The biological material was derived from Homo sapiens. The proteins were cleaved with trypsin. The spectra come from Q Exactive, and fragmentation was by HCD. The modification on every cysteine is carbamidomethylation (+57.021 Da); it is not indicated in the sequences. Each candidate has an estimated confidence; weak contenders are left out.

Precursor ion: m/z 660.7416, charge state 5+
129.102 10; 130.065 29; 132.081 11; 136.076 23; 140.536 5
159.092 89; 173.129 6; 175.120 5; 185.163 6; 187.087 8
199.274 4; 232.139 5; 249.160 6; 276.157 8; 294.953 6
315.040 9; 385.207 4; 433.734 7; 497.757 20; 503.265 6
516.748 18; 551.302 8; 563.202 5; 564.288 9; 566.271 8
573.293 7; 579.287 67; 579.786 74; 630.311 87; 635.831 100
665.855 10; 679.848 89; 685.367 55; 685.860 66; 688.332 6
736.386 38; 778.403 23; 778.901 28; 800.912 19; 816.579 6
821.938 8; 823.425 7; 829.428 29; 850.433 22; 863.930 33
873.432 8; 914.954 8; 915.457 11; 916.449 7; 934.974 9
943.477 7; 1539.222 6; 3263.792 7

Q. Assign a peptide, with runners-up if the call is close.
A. FRFN[+0.9840]EIHSLNVLEGSWVLYELSNYRGR
Match confidence: 0.95

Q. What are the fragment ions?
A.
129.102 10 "unassigned"; 130.065 29 "unassigned"; 132.081 11 "unassigned"; 136.076 23 "Imm-Y"; 140.536 5 "unassigned"
159.092 89 "Imm-W"; 173.129 6 "unassigned"; 175.120 5 "y1+"; 185.163 6 "unassigned"; 187.087 8 "unassigned"
199.274 4 "unassigned"; 232.139 5 "y2+"; 249.160 6 "unassigned"; 276.157 8 "y4++"; 294.953 6 "unassigned"
315.040 9 "unassigned"; 385.207 4 "unassigned"; 433.734 7 "unassigned"; 497.757 20 "y8++"; 503.265 6 "unassigned"
516.748 18 "b8++"; 551.302 8 "y4+"; 563.202 5 "unassigned"; 564.288 9 "b9-H2O++"; 566.271 8 "b4+"
573.293 7 "b9++"; 579.287 67 "y9++"; 579.786 74 "y9++ isotope"; 630.311 87 "b10++"; 635.831 100 "y10++"
665.855 10 "unassigned"; 679.848 89 "b11++"; 685.367 55 "y11++"; 685.860 66 "unassigned"; 688.332 6 "unassigned"
736.386 38 "b12++"; 778.403 23 "y12++"; 778.901 28 "y12++ isotope"; 800.912 19 "b13++"; 816.579 6 "unassigned"
821.938 8 "unassigned"; 823.425 7 "unassigned"; 829.428 29 "b14++"; 850.433 22 "y14++"; 863.930 33 "b15-H2O++"
873.432 8 "unassigned"; 914.954 8 "y15++"; 915.457 11 "y15++ isotope"; 916.449 7 "unassigned"; 934.974 9 "unassigned"
943.477 7 "unassigned"; 1539.222 6 "unassigned"; 3263.792 7 "unassigned"

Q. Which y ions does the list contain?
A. y1, y2, y4, y8, y9, y10, y11, y12, y14 and y15.

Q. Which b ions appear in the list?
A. b4, b8, b9, b10, b11, b12, b13 and b14.

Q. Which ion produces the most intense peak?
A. m/z 635.831 is due to y10++, that is, the last 10 residues (LYELSNYRGR), charge 2+.

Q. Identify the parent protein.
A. Gamma-crystallin D (CRYGD, P07320), residues 116 to 142.